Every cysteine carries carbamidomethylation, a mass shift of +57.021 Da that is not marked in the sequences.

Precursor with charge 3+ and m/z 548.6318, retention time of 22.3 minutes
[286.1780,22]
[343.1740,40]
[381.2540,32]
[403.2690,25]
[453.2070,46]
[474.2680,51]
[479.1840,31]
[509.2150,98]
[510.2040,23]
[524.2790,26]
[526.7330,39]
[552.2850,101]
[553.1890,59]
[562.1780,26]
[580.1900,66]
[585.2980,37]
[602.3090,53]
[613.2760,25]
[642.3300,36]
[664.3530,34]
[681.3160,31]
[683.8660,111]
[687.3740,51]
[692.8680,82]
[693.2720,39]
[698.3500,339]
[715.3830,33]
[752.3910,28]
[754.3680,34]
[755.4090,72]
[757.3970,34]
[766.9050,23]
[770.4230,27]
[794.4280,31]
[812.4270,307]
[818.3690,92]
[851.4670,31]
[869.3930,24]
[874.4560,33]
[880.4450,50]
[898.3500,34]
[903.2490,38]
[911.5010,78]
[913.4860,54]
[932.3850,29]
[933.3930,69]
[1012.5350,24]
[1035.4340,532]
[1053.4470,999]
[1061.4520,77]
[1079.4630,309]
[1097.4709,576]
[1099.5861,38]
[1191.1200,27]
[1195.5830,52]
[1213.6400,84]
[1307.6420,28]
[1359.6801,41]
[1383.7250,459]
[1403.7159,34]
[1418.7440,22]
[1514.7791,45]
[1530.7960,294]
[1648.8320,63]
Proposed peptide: IFGINSTVGIDDHKK
Certainty: very high, 99%
Competing matches: none
Modifications: none
Theoretical neutral mass: 1642.8679 Da
Mass error: +3.5 ppm
Intensity explained: 26%
Cleavages seen: 9 of 14
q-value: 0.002
Peak assignments:
642.3300	y5
683.8660	y13-NH3^2+
715.3830	b7-H2O
755.4090	y6
757.3970	y14-NH3^2+
794.4280	y7-H2O
812.4270	y7
911.5010	y8
1012.5350	y9
1099.5861	y10
1195.5830	y11-H2O
1213.6400	y11
1383.7250	y13
1530.7960	y14

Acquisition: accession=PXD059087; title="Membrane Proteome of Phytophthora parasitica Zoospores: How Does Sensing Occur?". This sample is of Phytophthora nicotianae origin. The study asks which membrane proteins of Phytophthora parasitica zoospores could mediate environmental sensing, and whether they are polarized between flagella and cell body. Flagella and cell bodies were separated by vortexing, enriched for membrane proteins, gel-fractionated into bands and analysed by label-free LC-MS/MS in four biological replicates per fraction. Sample details: material: zoospore flagella membrane fraction; time: zoospore stage; medium: V8 liquid medium, then 2% water agar for 7 days, zoospores released in water; extract: membrane-enriched (Mem-PER), SDS-PAGE gel band in-gel tryptic digest. The digestion used trypsin. Acquired on timsTOF Pro.